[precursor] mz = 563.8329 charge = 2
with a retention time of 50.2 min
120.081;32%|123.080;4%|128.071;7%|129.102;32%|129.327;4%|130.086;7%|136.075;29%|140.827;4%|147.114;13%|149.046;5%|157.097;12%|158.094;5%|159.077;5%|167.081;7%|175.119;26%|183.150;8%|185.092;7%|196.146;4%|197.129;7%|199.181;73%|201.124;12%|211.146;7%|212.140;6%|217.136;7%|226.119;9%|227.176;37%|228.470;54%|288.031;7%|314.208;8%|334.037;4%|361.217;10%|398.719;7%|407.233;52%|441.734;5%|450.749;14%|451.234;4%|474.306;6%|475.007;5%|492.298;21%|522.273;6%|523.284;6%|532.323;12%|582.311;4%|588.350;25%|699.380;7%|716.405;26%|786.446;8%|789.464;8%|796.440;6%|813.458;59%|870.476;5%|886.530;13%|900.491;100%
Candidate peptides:
1. LISPQNLSVR - confident, 99%
PTMs: none
Molecular formula: C49H87N15O15
Calculated monoisotopic mass: 1125.6506 Da
Error: +0.6 ppm
Intensity explained: 60%
Protein: Probable helicase senataxin (SETX, Q7Z333)
Protein positions: 1328-1337
Observed mass: 1125.651 Da
Residues the ladder does not order: S8-V9
Matched peaks:
- 175.119: y1
- 361.217: y3
- 474.306: y4
- 588.350: y5
- 716.405: y6
- 813.458: y7
- 407.233: y7^2
- 900.491: y8
- 450.749: y8^2
- 227.176: b2
- 314.208: b3
- 158.094: y1-NH3
- 699.380: y6-NH3
- 796.440: y7-NH3
- 398.719: y7-NH3^2
- 199.181: a2
- 157.097: internal SP-CO
- 167.081: internal SP-H2O
- 185.092: internal SP
- 201.124: internal IS
- 226.119: internal PQ

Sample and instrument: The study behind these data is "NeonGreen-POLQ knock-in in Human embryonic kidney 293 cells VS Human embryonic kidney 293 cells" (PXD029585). Material from Homo sapiens was analysed. Proteolytic enzyme: trypsin. Mass spectrometer: Orbitrap Exploris 480. Fragmentation method: HCD.